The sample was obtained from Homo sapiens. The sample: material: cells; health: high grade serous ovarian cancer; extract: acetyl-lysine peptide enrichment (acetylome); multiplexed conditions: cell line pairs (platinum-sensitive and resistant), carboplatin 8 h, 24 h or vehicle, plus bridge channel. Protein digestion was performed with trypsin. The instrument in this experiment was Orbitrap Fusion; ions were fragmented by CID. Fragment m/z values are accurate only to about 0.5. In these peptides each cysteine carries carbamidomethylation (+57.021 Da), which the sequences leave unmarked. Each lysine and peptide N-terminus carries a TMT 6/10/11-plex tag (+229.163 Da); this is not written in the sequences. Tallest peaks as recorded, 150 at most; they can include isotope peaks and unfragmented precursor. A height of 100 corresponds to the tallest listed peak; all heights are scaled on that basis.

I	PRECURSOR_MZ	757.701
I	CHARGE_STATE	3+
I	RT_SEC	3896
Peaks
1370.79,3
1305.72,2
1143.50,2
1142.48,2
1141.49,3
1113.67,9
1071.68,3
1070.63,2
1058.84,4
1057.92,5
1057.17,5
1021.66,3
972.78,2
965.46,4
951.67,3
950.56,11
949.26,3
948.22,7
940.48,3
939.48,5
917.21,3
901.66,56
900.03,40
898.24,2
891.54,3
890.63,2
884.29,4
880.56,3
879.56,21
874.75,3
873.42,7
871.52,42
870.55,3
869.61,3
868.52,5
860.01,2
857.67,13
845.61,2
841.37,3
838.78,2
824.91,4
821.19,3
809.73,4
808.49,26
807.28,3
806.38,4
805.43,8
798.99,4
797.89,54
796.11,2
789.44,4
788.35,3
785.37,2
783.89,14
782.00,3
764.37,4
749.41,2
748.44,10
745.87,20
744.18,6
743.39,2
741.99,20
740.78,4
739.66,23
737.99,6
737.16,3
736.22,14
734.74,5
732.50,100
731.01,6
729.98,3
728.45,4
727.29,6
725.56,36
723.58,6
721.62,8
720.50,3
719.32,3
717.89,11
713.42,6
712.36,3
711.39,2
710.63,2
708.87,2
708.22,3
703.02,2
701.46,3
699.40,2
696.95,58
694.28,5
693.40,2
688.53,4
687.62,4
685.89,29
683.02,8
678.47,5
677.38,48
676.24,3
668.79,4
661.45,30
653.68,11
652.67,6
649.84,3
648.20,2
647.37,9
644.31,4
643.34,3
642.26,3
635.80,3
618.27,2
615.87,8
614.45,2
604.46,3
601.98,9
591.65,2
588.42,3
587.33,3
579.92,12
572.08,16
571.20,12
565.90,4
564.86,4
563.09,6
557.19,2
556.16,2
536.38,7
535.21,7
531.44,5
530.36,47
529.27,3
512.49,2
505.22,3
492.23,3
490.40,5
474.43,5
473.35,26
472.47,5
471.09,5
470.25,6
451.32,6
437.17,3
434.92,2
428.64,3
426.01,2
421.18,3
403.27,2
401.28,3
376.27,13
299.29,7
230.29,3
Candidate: PYCNHPCYAAMFGPK (0.99)
PTMs: only the fixed ones; Formula: C97[13C]8H153N23[15N]2O25S3; Theoretical neutral mass: 2270.0841 Da; Share of listed intensity explained: 48%; Bond coverage: 11 of 14; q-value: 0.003; Protein: Cysteine-rich protein 1 (CRIP1, P50238); Protein's organism: Homo sapiens
Fragment ions: 376.27 y(1), 473.35 y(2), 530.36 y(3), 677.38 y(4), 808.49 y(5), 879.56 y(6), 950.56 y(7), 1113.67 y(8), 1370.79 y(10), 685.89 y(10)^2, 490.40 b(2), 764.37 b(4), 579.92 b(7)^2, 661.45 b(8)^2, 696.95 b(9)^2, 732.50 b(10)^2, 797.89 b(11)^2, 871.52 b(12)^2, 900.03 b(13)^2, 299.29 a(1), 571.20 b(7)-H2O^2 or b(7)-NH3^2, 474.43 y(2) isotope, 531.44 y(3) isotope, 678.47 y(4) isotope, 880.56 y(6) isotope, 951.67 y(7) isotope